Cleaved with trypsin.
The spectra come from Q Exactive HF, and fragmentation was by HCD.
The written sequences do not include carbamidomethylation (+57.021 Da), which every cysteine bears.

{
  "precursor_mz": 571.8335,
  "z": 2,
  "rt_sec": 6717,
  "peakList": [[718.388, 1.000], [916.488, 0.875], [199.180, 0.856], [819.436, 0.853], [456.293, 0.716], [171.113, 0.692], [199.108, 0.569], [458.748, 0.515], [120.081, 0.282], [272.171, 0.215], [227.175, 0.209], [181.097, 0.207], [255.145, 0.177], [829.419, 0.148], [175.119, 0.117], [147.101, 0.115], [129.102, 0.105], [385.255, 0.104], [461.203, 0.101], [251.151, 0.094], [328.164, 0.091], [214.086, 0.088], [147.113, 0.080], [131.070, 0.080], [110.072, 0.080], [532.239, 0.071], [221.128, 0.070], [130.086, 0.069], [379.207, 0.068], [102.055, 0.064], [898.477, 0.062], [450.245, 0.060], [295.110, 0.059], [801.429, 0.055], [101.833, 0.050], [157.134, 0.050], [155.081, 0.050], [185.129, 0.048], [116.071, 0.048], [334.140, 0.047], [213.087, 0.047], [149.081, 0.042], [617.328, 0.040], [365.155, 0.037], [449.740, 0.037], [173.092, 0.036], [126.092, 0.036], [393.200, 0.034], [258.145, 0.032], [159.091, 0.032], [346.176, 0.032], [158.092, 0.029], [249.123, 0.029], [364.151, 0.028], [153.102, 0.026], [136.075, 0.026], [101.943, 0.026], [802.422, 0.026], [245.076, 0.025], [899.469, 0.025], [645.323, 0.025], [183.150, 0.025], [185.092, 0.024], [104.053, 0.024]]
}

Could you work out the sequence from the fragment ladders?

A precursor at m/z 571.8335 with charge 2+ means a neutral mass of 1141.652 Da.

Reading the y ions from the C-terminus, with water plus a proton (19.018) as the start:
y1 175.119: +156.101 = R
y2 272.171: +97.052 = P
y3 385.255: +113.084 = L/I
y4 456.293: +71.038 = A
y6 718.388: +262.095 = tentatively D + F, or M + M, order unknown
y7 819.436: +101.048 = T
y8 916.488: +97.052 = P
Gap between the last y ion and the whole peptide (MH+): 226.17 = tentatively L/I + L/I

Together the steps give [226.17]PT[262.095]ALPR, with each open stretch written as its mass. Each L may be isoleucine.

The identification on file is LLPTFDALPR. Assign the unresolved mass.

- LL: calculated 226.168, observed 226.17
- FD: calculated 262.095, observed 262.095
The peptide's calculated mass is 1141.650 Da.

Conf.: confident
What each peak is:
120.081 → F immonium
157.134 → internal AL-CO
158.092 → y1-NH3
171.113 → internal PT-CO
175.119 → y1
181.097 → internal PT-H2O
185.129 → internal AL
199.108 → internal PT
199.180 → a2
221.128 → internal TF-CO
227.175 → b2
249.123 → internal TF
255.145 → y2-NH3
272.171 → y2
328.164 → internal PTF-H2O
334.140 → internal FDA
346.176 → internal PTF
364.151 → internal TFD
385.255 → y3
449.740 → y8-H2O++
456.293 → y4
458.748 → y8++
461.203 → internal PTFD
532.239 → internal PTFDA
645.323 → internal PTFDAL
718.388 → y6
801.429 → y7-H2O
819.436 → y7
898.477 → y8-H2O
899.469 → y8-NH3
916.488 → y8